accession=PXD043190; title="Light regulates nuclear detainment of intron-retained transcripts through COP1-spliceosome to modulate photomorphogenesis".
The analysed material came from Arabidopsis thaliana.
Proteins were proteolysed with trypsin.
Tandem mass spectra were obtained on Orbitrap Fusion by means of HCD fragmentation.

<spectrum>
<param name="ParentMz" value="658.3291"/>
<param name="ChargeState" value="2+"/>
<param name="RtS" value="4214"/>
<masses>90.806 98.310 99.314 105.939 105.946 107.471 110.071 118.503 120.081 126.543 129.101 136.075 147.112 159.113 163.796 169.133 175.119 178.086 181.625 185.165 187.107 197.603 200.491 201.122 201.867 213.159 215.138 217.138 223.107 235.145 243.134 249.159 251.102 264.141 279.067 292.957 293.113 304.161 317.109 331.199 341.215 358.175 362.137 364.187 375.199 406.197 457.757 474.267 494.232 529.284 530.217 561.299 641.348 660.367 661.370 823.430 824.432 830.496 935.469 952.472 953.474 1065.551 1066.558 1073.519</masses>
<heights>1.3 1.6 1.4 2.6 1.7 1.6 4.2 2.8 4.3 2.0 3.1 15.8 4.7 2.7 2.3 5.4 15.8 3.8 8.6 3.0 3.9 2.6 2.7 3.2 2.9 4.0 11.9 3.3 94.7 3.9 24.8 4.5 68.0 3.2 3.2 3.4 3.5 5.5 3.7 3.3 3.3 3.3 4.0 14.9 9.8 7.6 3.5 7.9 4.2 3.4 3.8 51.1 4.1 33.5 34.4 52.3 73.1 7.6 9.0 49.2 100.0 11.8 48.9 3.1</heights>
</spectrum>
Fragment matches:
175.119 y1
304.161 y2
375.199 y3
474.267 y4
561.299 y5
660.367 y6
823.430 y7
952.472 y8
1065.551 y9
251.102 b2
364.187 b3
358.175 y3-NH3
223.107 a2
159.113 int(VS-CO)
187.107 int(VS)
215.138 int(IE-CO)
243.134 int(IE)
293.113 int(EY)
406.197 int(YIE)
136.075 imm. Y
Best hit: SYIEYVSVAER
Estimated probability: 99%
Calculated monoisotopic mass: 1314.6456 Da
Share of listed intensity explained: 55%
Bond coverage: 9 of 10
Protein: DEAD-box ATP-dependent RNA helicase 35 (RH35, Q9LU46)
Protein positions: 10-20
Protein's organism: Arabidopsis thaliana
Neutral mass: 1314.644 Da
Stretches of unproven order: S1-Y2